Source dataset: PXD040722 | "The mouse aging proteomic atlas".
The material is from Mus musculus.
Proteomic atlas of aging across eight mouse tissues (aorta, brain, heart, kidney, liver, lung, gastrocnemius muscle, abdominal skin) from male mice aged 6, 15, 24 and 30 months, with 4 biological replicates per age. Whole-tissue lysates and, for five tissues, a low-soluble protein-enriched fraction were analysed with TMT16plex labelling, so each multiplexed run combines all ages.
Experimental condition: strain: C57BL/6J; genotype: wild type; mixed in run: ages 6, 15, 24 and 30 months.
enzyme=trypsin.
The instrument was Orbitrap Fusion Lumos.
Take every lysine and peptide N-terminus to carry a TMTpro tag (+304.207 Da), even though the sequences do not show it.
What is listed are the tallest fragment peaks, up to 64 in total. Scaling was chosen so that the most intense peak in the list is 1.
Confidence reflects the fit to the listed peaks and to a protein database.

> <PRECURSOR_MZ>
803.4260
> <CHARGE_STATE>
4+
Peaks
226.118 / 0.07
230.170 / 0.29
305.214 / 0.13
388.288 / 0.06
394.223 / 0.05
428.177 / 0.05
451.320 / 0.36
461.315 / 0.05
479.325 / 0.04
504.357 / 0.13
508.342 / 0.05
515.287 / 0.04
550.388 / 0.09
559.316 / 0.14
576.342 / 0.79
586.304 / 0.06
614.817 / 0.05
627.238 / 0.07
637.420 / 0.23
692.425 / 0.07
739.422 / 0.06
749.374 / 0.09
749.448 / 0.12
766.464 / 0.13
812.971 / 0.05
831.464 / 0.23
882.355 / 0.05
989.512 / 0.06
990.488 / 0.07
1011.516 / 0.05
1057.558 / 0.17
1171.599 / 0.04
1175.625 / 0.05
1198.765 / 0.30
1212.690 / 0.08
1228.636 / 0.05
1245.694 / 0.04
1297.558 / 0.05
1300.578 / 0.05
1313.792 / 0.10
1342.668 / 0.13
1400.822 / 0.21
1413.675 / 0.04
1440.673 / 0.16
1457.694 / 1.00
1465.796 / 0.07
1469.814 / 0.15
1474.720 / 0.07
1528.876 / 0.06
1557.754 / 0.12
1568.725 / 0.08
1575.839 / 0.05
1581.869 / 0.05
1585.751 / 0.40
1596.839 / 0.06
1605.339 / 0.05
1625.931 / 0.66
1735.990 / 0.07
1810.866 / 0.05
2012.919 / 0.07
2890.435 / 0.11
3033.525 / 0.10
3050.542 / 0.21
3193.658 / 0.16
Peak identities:
1457.69  b11
576.34  b2
1625.93  y9
1585.75  b12
451.32  y1
1198.77  y5
637.42  y3
831.46  b5
1400.82  y7
1057.56  b7
1440.67  b11-NH3
559.32  b2-NH3
305.21  whole tag
1342.67  b10
766.46  y4
1557.75  a12
1313.79  y6
550.39  y2
1568.73  b12-NH3
226.12  int. QP
2012.92  b16
627.24  int. PENGND
1735.99  y10-H2O
1528.88  y8
586.30  b8++
428.18  int. PQSD
461.32  b1
614.82  b9++
1810.87  b14
1171.60  b8
First choice: RDPGTPENGNDQPQSDKESVK
Confidence in the match: 0.99
Calculated monoisotopic mass: 3209.6734 Da
Explained intensity: 69%
Bond coverage: 17 of 20
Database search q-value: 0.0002
Taxon: Mus musculus
Order not fixed by the main ion series: P3-T5, P6-E7